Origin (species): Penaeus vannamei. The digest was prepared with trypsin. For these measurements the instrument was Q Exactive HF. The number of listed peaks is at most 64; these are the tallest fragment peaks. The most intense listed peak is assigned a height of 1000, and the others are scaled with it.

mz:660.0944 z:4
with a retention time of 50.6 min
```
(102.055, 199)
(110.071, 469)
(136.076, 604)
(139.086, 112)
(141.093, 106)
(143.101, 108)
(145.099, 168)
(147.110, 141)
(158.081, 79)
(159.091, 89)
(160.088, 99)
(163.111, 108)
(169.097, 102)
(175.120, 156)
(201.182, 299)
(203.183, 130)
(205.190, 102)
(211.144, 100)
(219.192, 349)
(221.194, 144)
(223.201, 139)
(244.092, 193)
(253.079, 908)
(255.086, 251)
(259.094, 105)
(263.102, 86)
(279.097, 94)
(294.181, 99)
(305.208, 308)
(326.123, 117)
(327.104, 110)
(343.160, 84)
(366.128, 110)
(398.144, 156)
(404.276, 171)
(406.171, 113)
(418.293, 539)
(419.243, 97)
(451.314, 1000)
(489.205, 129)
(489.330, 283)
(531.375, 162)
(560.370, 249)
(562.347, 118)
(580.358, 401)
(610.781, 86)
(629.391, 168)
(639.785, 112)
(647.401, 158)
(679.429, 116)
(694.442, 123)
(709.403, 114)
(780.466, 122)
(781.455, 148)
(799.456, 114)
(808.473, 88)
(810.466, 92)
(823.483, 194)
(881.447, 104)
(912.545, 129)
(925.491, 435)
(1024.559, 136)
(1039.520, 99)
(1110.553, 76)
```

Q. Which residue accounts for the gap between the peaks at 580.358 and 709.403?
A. The residue matching the gap of 129.045 is glutamate (E), residue mass 129.043.

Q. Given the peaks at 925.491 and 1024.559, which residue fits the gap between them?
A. The observed gap, 99.068, agrees with the residue mass of valine (V), 99.068.

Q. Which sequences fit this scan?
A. (itraq8)-IAASYDVQDFIAGTGDEEK(itraq8), probability 99%

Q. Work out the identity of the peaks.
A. y1 at 451.314 | y2 at 580.358 | y3 at 709.403 | y5 at 881.447 | y7 at 1039.520 | y8 at 1110.553 | b1 at 418.293 | b2 at 489.330 | b3 at 560.370 | b4 at 647.401 | b5 at 810.466 | b6 at 925.491 | b7 at 1024.559 | y2-H2O at 562.347 | b4-H2O at 629.391 | int. DVQ at 343.160 | int. SYD at 366.128 | imm E at 102.055 | imm Y at 136.076

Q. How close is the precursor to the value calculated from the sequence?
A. Error +2.0 ppm vs. calculated m/z 660.0931.